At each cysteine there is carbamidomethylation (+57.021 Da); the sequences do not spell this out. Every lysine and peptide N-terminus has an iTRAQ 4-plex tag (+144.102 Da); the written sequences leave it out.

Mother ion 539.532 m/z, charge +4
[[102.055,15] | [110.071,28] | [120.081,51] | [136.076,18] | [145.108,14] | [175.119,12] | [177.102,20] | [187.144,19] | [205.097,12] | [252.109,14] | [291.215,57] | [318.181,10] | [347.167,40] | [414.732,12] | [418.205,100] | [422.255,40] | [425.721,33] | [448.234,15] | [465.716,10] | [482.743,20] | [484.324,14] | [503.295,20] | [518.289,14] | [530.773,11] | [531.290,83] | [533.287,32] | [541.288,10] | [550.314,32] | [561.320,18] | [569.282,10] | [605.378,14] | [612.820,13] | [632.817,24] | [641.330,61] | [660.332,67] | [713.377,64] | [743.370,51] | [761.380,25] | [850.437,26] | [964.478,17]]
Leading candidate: SDALETLGFLNHYQMK, 0.99
PTMs: only the fixed ones
Calculated monoisotopic mass: 2154.1023 Da
Share of listed intensity explained: 87%
Bond coverage: 13 of 15
Protein match: Heterogeneous nuclear ribonucleoprotein L (Hnrnpl, Q8R081)
Location: 550-565
Protein's organism: Mus musculus
Order not fixed by the main ion series: S1-D2, F9-L10
Peak identities:
[[102.055,15] "imm(E)" | [110.071,28] "imm(H)" | [120.081,51] "imm(F)" | [136.076,18] "imm(Y)" | [145.108,14] "cleaved tag" | [175.119,12] "n/a" | [177.102,20] "internal-GF-28" | [187.144,19] "n/a" | [205.097,12] "internal-GF" | [252.109,14] "internal-NH" | [291.215,57] "y1" | [318.181,10] "internal-LGF" | [347.167,40] "b2" | [414.732,12] "n/a" | [418.205,100] "b3" | [422.255,40] "y2" | [425.721,33] "y5^2" | [448.234,15] "n/a" | [465.716,10] "n/a" | [482.743,20] "y6^2" | [484.324,14] "n/a" | [503.295,20] "a4" | [518.289,14] "n/a" | [530.773,11] "y7-17^2" | [531.290,83] "b4" | [533.287,32] "y3-17" | [541.288,10] "n/a" | [550.314,32] "y3" | [561.320,18] "n/a" | [569.282,10] "n/a" | [605.378,14] "n/a" | [612.820,13] "y8^2" | [632.817,24] "y9-17^2" | [641.330,61] "y9^2" | [660.332,67] "b5" | [713.377,64] "y4" | [743.370,51] "b6-18" | [761.380,25] "b6" | [850.437,26] "y5" | [964.478,17] "y6"]

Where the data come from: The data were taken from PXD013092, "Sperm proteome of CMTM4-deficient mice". Sample source (organism): Mus musculus. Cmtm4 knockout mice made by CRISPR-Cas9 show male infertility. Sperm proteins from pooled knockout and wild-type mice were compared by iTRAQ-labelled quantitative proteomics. Conditions of this sample: material: sperm; itraq mix: Cmtm4 knockout and wild type. Protease for the digest: trypsin. The experiment used Q Exactive as its mass spectrometer.